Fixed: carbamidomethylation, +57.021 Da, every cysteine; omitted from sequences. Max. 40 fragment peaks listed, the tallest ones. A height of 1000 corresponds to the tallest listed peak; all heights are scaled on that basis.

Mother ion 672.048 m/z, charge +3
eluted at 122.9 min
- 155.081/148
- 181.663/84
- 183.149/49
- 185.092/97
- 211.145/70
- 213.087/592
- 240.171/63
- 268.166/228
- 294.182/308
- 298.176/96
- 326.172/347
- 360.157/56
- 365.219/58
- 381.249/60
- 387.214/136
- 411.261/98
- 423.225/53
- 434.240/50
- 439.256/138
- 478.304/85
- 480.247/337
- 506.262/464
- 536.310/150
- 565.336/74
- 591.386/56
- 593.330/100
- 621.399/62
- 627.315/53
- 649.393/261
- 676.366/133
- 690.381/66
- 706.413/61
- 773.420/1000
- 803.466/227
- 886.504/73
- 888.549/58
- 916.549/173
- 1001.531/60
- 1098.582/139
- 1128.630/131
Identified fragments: 294.182 = y2+ +FK, 506.262 = y4+ +PD, 676.366 = y6+ +GL, 773.420 = y7+ +P, 387.214 = y7++, 886.504 = y8+ +I, 1001.531 = y9+ +D, 1098.582 = y10+ +P, 211.145 = b2+ +LP, 326.172 = b3+ +D, 439.256 = b4+ +I, 536.310 = b5+ +P, 649.393 = b6+ +I, 803.466 = b8+ +PG, 916.549 = b9+ +L, 1128.630 = b11+ +PD, 183.149 = a2+, 298.176 = a3+, 411.261 = a4+, 621.399 = a6+, 155.081 = int PG, 185.092 = int PD-CO, 213.087 = int PD, 268.166 = int IPG, 360.157 = int PDF, 365.219 = int PIPG, 381.249 = int IPGL, 423.225 = int PDIP, 478.304 = int PIPGL, 480.247 = int PGLPD, 593.330 = int PGLPDI, 627.315 = int PGLPDF
Putative IDs: {"LPDIPIPGLPDIPGLPDFK": "98%"}
PTMs: none; Elemental formula: C97H152N20O26; Share of listed intensity explained: 92%; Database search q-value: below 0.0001; From protein: ESX-1 secretion-associated protein EspE (espE, P9WJD3); Location: 202-220; Taxon: Mycobacterium tuberculosis; Order taken from the database: L1-P2, P7-G8, G14-L15, P16-D17, F18-K19

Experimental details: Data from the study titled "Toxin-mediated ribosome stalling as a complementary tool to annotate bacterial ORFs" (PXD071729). The sample material stems from Mycobacterium tuberculosis H37Rv. The digesting enzyme was trypsin. Which instrument? Orbitrap Eclipse.